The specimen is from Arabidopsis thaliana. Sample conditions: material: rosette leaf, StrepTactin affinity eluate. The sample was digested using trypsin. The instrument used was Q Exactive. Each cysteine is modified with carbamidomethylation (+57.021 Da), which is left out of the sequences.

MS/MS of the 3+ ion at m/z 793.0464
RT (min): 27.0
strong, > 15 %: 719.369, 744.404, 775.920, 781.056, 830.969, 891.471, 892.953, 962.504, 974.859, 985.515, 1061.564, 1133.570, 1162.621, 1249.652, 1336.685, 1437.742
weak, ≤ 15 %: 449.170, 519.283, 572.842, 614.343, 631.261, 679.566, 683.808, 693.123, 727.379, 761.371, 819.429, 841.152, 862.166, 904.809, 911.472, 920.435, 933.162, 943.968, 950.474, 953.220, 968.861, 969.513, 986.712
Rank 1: GSFDADFSITSSTVAFPQSEKR, 0.99
Mods: none
Elemental formula: C104H157N27O37
Precursor error: -2.5 ppm
Explained intensity: 59%
Bond coverage: 13 of 21
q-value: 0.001
Neutral mass: 2376.117 Da
Termini: one end was not made by the enzyme
Explained peaks:
  449.170 int. FDAD
  519.283 y4
  719.369 y13²⁺
  727.379 y6-NH3
  744.404 y6
  775.920 y14²⁺
  819.429 y15²⁺
  891.471 y7
  892.953 y16²⁺
  950.474 y17²⁺
  962.504 y8
  1061.564 y9
  1162.621 y10
  1249.652 y11
  1336.685 y12
  1437.742 y13